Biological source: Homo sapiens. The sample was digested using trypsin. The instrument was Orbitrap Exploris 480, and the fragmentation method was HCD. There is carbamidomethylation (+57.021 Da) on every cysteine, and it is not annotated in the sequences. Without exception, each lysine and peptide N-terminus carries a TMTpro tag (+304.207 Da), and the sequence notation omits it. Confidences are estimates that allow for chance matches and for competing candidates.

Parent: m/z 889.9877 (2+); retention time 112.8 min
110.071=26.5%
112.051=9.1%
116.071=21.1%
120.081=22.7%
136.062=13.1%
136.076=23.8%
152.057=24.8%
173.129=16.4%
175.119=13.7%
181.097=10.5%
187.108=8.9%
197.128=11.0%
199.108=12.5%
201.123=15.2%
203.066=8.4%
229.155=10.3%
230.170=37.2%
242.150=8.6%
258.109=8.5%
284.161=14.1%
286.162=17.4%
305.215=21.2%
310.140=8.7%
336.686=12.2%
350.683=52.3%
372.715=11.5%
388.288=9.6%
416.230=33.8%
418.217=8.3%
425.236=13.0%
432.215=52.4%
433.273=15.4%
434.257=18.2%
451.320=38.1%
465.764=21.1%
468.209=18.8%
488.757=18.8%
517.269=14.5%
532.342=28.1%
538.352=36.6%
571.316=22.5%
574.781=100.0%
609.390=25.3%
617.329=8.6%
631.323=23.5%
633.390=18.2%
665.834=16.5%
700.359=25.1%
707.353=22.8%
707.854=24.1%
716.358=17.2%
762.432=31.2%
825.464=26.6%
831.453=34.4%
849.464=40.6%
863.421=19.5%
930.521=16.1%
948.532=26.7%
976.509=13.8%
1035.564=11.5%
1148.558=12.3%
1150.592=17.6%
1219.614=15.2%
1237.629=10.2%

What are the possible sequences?
1. QVTESVSDSITVLP, almost certain

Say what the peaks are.
116.071,y1
229.155,y2
305.215,intact tag
433.273,b1
532.342,b2
633.390,b3
762.432,b4
831.453,y8
849.464,b5
930.521,y9
948.532,b6
1035.564,b7
1150.592,b8
1219.614,b9-H2O
1237.629,b9

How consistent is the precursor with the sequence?
The m/z should be 889.9890 in theory, so the error is -1.4 ppm.

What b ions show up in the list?
b1, b2, b3, b4, b5, b6, b7, b8 and b9.

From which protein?
Protein CutA (CUTA, O60888), residues 166 to 179.